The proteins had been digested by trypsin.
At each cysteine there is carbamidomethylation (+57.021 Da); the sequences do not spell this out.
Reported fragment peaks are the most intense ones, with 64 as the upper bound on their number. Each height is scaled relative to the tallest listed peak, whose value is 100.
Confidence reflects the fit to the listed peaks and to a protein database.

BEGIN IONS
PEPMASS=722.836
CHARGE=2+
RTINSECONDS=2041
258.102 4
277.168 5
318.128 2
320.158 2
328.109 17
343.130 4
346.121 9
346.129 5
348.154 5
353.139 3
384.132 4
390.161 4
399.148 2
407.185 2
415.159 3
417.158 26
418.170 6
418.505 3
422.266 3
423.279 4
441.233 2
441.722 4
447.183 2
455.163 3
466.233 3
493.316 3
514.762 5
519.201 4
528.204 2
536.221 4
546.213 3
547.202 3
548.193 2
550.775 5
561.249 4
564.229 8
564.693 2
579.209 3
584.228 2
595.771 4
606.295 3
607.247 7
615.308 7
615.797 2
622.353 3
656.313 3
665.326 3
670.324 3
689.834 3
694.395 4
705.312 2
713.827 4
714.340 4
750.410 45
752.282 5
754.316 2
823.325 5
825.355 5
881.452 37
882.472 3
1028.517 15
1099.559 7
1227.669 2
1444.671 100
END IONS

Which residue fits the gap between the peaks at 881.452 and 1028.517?
gap=147.065; residue=phenylalanine (F); residue mass=147.068

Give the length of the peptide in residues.
Residues: 13.

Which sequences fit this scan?
  DTEAFMGAEAFKK | 0.99

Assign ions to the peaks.
318.128 a3 | 328.109 b3-H2O | 346.121 b3 | 348.154 int EAF | 399.148 b4-H2O | 417.158 b4 | 441.233 y8(2+) | 493.316 y4 | 514.762 y9(2+) | 546.213 b5-H2O | 564.229 b5 | 606.295 y11-NH3(2+) | 622.353 y5 | 656.313 y12-H2O(2+) | 665.326 y12(2+) | 713.827 precursor-H2O(2+) | 750.410 y7 | 752.282 b7 | 823.325 b8 | 881.452 y8 | 1028.517 y9 | 1099.559 y10 | 1444.671 precursor

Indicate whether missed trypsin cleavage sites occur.
1 left uncut: after K12.

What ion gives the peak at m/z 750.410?
At m/z 750.410 the ion is y7, which denotes the last 7 residues (GAEAFKK), charge 1+.

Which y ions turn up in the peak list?
y4, y5, y7, y8, y9, y10 and y12.

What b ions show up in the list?
b3, b4, b5, b7 and b8.